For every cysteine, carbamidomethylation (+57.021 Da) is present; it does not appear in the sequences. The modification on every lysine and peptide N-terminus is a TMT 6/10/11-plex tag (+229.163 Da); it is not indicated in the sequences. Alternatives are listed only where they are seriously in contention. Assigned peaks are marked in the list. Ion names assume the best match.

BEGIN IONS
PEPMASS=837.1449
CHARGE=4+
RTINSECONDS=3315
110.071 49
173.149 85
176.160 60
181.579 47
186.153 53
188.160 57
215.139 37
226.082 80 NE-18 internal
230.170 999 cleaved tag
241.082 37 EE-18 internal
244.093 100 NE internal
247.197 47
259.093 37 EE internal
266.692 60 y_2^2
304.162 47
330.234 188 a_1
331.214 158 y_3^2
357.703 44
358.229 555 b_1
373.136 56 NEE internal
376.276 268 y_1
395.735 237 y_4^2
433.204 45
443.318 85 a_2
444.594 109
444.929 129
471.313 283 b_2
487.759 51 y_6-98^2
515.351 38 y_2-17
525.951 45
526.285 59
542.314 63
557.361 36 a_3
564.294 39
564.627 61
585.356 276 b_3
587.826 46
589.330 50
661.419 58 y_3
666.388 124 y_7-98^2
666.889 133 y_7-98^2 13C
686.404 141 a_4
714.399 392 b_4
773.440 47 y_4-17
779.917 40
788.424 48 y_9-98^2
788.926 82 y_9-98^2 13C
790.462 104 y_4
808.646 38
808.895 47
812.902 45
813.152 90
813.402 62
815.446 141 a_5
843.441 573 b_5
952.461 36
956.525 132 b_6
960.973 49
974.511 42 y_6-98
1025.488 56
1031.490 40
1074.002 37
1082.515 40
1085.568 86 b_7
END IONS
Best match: QINEELENENDDEDKS[+79.9663]DEERK (99%)
Modified residues: phosphorylation on S16 | Theoretical neutral mass: 3344.5502 Da | Backbone bonds with an ion: 11 of 20 | Species: Plasmodium falciparum | Stretches of unproven order: N8-D17

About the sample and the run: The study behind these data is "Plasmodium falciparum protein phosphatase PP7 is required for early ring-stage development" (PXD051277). The sample is from Plasmodium falciparum 3D7. Proteolytic enzyme: trypsin. Fragmentation was carried out by HCD, with Orbitrap Eclipse as the instrument.